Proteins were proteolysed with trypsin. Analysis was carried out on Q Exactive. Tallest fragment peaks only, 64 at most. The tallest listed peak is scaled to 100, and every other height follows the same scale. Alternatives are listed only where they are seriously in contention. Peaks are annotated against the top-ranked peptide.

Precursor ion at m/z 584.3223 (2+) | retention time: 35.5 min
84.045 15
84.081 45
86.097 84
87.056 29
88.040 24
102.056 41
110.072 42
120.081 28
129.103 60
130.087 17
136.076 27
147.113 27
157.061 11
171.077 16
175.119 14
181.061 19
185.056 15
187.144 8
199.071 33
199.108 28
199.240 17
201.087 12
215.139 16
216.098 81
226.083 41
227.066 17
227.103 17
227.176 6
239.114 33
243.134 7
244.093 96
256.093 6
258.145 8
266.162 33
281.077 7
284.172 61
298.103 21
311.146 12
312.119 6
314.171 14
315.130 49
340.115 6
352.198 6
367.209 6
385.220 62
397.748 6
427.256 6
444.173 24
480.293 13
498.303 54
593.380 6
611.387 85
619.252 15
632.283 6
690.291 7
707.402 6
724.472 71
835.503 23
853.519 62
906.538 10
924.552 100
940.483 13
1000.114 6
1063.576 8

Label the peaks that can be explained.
[(84.045, "immonium E-18"), (84.081, "immonium K-17"), (86.097, "immonium L/I"), (87.056, "a1"), (102.056, "immonium E"), (110.072, "immonium H"), (129.103, "y1-18"), (130.087, "y1-17"), (147.113, "y1"), (187.144, "int. LT-28"), (201.087, "int. EA"), (215.139, "int. LT"), (216.098, "a2"), (226.083, "b2-18"), (227.066, "b2-17"), (227.176, "int. IL"), (239.114, "int. TH"), (243.134, "int. EI"), (244.093, "b2"), (266.162, "y2-18"), (284.172, "y2"), (298.103, "b3-17"), (314.171, "int. AEI"), (315.130, "b3"), (352.198, "int. LTH"), (367.209, "y3-18"), (385.220, "y3"), (427.256, "y7^2"), (444.173, "b4"), (480.293, "y4-18"), (498.303, "y4"), (593.380, "y5-18"), (611.387, "y5"), (724.472, "y6"), (835.503, "y7-18"), (853.519, "y7"), (906.538, "y8-18"), (924.552, "y8")]

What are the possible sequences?
NEAEILLTHK 99%

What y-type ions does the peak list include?
y1, y2, y3, y4, y5, y6, y7 and y8.

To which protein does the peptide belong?
CoA-acylating methylmalonate-semialdehyde dehydrogenase (iolA, A0A0B7GY41, Treponema phagedenis), residues 211 to 220.